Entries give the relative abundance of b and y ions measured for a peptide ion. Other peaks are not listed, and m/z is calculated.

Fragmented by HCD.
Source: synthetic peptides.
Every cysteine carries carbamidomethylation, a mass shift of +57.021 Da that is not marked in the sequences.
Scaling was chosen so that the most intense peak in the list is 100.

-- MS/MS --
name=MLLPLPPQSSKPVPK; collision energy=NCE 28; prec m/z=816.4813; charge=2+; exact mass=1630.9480
147.113 → 12 y1
244.166 → 22 y2
245.132 → 67 b2
358.216 → 23 b3
455.269 → 18 b4
484.282 → 17 y9(2+)
532.809 → 100 y10(2+)
568.353 → 16 b5
637.877 → 63 y12(2+)
694.419 → 19 y13(2+)
967.557 → 9 y9
1064.610 → 69 y10
1274.747 → 53 y12
1388.797 → 11 b13

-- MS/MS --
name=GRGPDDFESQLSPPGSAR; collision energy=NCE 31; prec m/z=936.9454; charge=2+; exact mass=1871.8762
175.119 → 19 y1
214.130 → 7 b2
483.231 → 58 b5
584.315 → 41 y6
598.258 → 100 b6
671.347 → 16 y7
784.431 → 6 y8
874.369 → 7 b8
999.522 → 20 y10
1128.564 → 4 y11
1202.544 → 6 b11
1275.633 → 56 y12
1289.576 → 22 b12
1390.660 → 32 y13

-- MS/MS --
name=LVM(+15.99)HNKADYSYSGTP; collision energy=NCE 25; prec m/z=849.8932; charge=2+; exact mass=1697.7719
116.071 → 5 y1
217.118 → 4 y2
669.811 → 4 b11(2+)
713.327 → 10 b12(2+)
741.838 → 19 b13(2+)
774.330 → 12 y7
792.362 → 100 b14(2+)
1088.519 → 5 b9
1338.615 → 4 b11

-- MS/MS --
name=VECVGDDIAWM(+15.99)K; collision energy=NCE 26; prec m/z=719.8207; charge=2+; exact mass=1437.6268
147.113 → 4 y1
229.118 → 30 b2
294.148 → 17 y2
389.149 → 48 b3
480.228 → 18 y3
488.217 → 6 b4
525.750 → 1 y9(2+)
545.239 → 2 b5
551.265 → 22 y4
605.765 → 41 y10(2+)
660.266 → 3 b6
664.349 → 8 y5
670.286 → 5 y11(2+)
775.293 → 3 b7
779.376 → 8 y6
894.403 → 12 y7
951.424 → 100 y8
959.414 → 3 b9
1050.492 → 31 y9
1210.523 → 28 y10
1339.566 → 2 y11

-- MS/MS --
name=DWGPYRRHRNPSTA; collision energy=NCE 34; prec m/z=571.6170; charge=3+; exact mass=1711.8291
191.103 → 51 y2
302.114 → 45 b2
359.135 → 4 b3
375.187 → 31 y4
391.699 → 5 y7(2+)
466.230 → 22 b7(2+)
469.749 → 17 y8(2+)
534.760 → 8 b8(2+)
612.810 → 23 b9(2+)
629.332 → 5 y10(2+)
645.331 → 13 y6
677.858 → 23 y11(2+)
706.369 → 100 y12(2+)
782.390 → 48 y7

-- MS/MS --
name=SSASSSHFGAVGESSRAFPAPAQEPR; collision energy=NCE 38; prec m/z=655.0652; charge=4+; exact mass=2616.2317
175.071 → 30 b2
175.119 → 25 y1
246.108 → 4 b3
272.172 → 100 y2
333.140 → 4 b4
349.185 → 29 y6(2+)
401.214 → 8 y3
529.273 → 30 y4
600.310 → 43 y5
620.333 → 3 y11(2+)
644.263 → 8 b7
663.849 → 5 y12(2+)
697.363 → 85 y6
704.352 → 9 y20(3+)
707.365 → 25 y13(2+)
762.373 → 3 y22(3+)
767.848 → 8 b16(2+)
768.400 → 11 y7
771.887 → 5 y14(2+)
791.384 → 9 y23(3+)
800.397 → 43 y15(2+)
803.366 → 14 b17(2+)
815.047 → 7 b25(3+)
815.063 → 7 y24(3+)
849.932 → 13 y16(2+)
865.453 → 20 y8
876.900 → 20 b18(2+)
885.450 → 9 y17(2+)
913.961 → 57 y18(2+)
919.390 → 9 b10
925.427 → 3 b19(2+)
960.945 → 7 b20(2+)
987.495 → 53 y19(2+)
1012.521 → 4 y9
1018.459 → 5 b11
1056.025 → 6 y20(2+)
1083.558 → 5 y10
1099.541 → 3 y21(2+)

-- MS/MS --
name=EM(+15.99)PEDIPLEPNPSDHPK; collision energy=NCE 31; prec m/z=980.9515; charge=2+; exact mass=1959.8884
147.113 → 1 y1
244.166 → 9 y2
277.085 → 17 b2
374.138 → 2 b3
381.224 → 13 y3
496.251 → 1 y4
503.181 → 2 b4
583.283 → 1 y5
615.809 → 5 y11(2+)
618.208 → 7 b5
672.351 → 1 y12(2+)
680.336 → 17 y6
731.292 → 10 b6
794.379 → 5 y7
794.386 → 5 y14(2+)
828.344 → 1 b7
842.912 → 6 y15(2+)
891.432 → 45 y8
941.428 → 1 b8
1020.474 → 7 y9
1133.559 → 4 y10
1230.611 → 100 y11
1343.695 → 6 y12
1458.722 → 4 y13
1684.818 → 7 y15

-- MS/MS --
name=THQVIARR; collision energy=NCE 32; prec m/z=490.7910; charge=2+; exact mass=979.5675
175.119 → 100 y1
239.114 → 61 b2
367.172 → 21 b3
440.267 → 34 y7(2+)
466.241 → 18 b4
579.325 → 14 b5
614.410 → 14 y5
742.468 → 26 y6